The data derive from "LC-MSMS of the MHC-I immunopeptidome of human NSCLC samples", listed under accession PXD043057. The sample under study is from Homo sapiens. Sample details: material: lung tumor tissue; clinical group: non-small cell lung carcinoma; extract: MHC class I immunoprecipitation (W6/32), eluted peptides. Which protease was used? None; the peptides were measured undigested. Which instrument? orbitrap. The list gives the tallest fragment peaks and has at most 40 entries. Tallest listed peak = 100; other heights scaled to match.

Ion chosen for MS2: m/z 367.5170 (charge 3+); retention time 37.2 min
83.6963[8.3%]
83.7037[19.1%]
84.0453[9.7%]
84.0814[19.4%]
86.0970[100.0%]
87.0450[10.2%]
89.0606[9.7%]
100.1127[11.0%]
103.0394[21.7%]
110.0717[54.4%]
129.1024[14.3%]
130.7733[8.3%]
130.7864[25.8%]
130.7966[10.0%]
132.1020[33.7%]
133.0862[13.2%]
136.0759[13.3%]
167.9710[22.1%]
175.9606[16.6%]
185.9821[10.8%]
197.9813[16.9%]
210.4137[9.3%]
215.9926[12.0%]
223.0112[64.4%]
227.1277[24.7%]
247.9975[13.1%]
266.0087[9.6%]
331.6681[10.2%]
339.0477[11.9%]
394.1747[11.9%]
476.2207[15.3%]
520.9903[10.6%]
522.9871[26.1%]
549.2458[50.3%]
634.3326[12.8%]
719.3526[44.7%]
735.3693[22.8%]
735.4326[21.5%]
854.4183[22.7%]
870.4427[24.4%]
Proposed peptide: HHHHLGYSL (confidence 95%)
Mods: none; Formula: C50H69N17O12; Calculated monoisotopic mass: 1099.5312 Da; Explained intensity: 39%; Backbone bonds with an ion: 4 of 8; Protein match: Zinc finger protein 609 (ZNF609, O15014); Measured neutral mass: 1099.529 Da; Residues whose order the peaks leave open: Y7-S8
Peak annotations: 132.1020: y1, 549.2458: b4, 331.6681: b5++, 719.3526: b6, 394.1747: b3-H2O, 476.2207: b8-H2O++, 86.0970: Imm-L/I, 110.0717: Imm-H, 136.0759: Imm-Y